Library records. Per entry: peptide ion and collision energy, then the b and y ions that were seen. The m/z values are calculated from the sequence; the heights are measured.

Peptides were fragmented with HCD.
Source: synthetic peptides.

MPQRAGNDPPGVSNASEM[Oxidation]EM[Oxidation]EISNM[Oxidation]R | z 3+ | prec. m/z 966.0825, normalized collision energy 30
[
> 1404.544; 30 = y11
> 1317.512; 28 = y10
> 1220.584; 75 = b12
> 1188.469; 31 = y9
> 1121.516; 40 = b11
> 1041.434; 37 = y8
> 1013.929; 163 = y18++
> 967.441; 87 = b9
> 912.391; 84 = y7
> 870.389; 999 = b8
> 790.368; 27 = b16++
> 765.356; 59 = y6
> 755.362; 44 = b7
> 746.852; 42 = b15++
> 711.333; 26 = b14++
> 636.313; 96 = y5
> 561.261; 39 = b11++
> 523.229; 338 = y4
> 513.260; 31 = b4
> 436.197; 31 = y3
> 175.119; 35 = y1
]

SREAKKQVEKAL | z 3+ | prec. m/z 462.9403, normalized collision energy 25
[
> 700.410; 127 = b6
> 687.404; 152 = y6
> 628.359; 999 = b11++
> 592.841; 915 = b10++
> 572.315; 421 = b5
> 559.345; 128 = y5
> 528.793; 146 = b9++
> 464.272; 223 = b8++
> 414.738; 234 = b7++
> 408.253; 318 = y7++
> 350.709; 432 = b6++
> 344.205; 100 = y6++
> 203.139; 211 = y2
> 132.102; 334 = y1
]

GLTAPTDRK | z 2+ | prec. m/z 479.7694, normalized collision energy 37
[
> 687.378; 999 = y6
> 616.341; 625 = y5
> 343.198; 135 = b4
> 272.160; 30 = b3
> 147.113; 33 = y1
]

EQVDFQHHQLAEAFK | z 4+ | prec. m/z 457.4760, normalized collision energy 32
[
> 1080.558; 75 = y9
> 943.500; 287 = y8
> 806.441; 226 = y7
> 735.860; 999 = y12++
> 731.839; 29 = b12++
> 667.318; 19 = b11++
> 631.799; 22 = b10++
> 619.272; 20 = b5
> 604.812; 173 = y10++
> 575.257; 84 = b9++
> 565.298; 999 = y5
> 540.783; 972 = y9++
> 523.932; 304 = y13+++
> 511.228; 75 = b8++
> 494.261; 666 = y4
> 490.909; 826 = y12+++
> 488.229; 106 = b12+++
> 472.253; 345 = y8++
> 452.567; 453 = y11+++
> 445.214; 60 = b11+++
> 403.724; 21 = y7++
> 365.218; 765 = y3
> 357.177; 26 = b3
> 339.695; 18 = y6++
> 294.181; 805 = y2
> 283.153; 34 = y5++
> 258.108; 164 = b2
> 183.113; 361 = y3++
> 147.113; 938 = y1
]

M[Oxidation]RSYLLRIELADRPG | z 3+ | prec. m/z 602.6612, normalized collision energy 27
[
> 870.468; 155 = y8
> 817.446; 999 = b13++
> 780.407; 144 = b6
> 757.384; 160 = y7
> 751.920; 382 = y13++
> 739.395; 652 = b12++
> 708.404; 122 = y12++
> 681.882; 81 = b11++
> 667.323; 95 = b5
> 646.363; 143 = b10++
> 628.341; 311 = y6
> 626.872; 104 = y11++
> 589.821; 349 = b9++
> 570.330; 189 = y10++
> 515.257; 174 = y5
> 513.788; 72 = y9++
> 468.758; 348 = b7++
> 444.220; 61 = y4
> 329.193; 780 = y3
> 173.092; 894 = y2
]

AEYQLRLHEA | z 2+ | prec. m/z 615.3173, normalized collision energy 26
[
> 1029.548; 317 = y8
> 1011.537; 292 = b8
> 874.478; 278 = b7
> 866.484; 259 = y7
> 761.394; 141 = b6
> 738.426; 285 = y6
> 625.342; 195 = y5
> 605.293; 31 = b5
> 579.799; 369 = y9++
> 570.793; 999 = b9++
> 515.277; 711 = y8++
> 506.272; 591 = b8++
> 492.209; 54 = b4
> 469.241; 76 = y4
> 433.746; 29 = y7++
> 364.150; 56 = b3
> 356.156; 174 = y3
> 219.098; 62 = y2
> 201.087; 469 = b2
]

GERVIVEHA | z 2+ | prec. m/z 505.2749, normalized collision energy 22
[
> 783.436; 478 = b7
> 654.393; 125 = b6
> 555.325; 50 = b5
> 460.751; 999 = b8++
> 455.225; 45 = y4
> 412.243; 37 = y7++
> 356.156; 80 = y3
> 227.114; 245 = y2
]